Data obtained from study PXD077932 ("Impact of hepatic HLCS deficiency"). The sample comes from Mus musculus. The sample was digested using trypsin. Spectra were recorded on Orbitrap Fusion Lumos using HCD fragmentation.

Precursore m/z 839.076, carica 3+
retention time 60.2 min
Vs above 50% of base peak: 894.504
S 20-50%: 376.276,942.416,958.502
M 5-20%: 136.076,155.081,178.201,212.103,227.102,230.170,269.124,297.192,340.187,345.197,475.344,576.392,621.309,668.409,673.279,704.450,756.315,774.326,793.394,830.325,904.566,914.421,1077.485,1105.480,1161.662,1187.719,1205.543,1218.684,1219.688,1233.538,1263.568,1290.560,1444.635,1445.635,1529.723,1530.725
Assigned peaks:
m/z 958.50: y8
m/z 673.28: b5
m/z 774.33: b6 +T
m/z 942.42: b8 +PA
m/z 1105.48: b9 +Y
m/z 1233.54: b10 +Q
m/z 1290.56: b11 +G
m/z 1444.64: b13 +PG
m/z 668.41: y6-CH4SO
m/z 894.50: y8-CH4SO
m/z 1161.66: y11-CH4SO
m/z 1218.68: y12-CH4SO
m/z 269.12: b2-NH3
m/z 756.32: b6-H2O
m/z 914.42: a8
m/z 1077.49: a9
m/z 1205.54: a10
m/z 212.10: int. GPG
m/z 340.19: int. IPE
m/z 136.08: Imm-Y
m/z 1219.69: y12-CH4SO 13C
m/z 1445.64: b13 13C
Suggested sequence: EREEETPAYQGPGIPELLSPM[Oxidation]R (very likely)
Molecular formula: C108H171N29O38S
Monoisotopic mass: 2514.2061 Da
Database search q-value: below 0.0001
Neutral mass: 2514.206 Da
Order taken from the database: E1-E5, P7-A8, P12-G13, P15-R22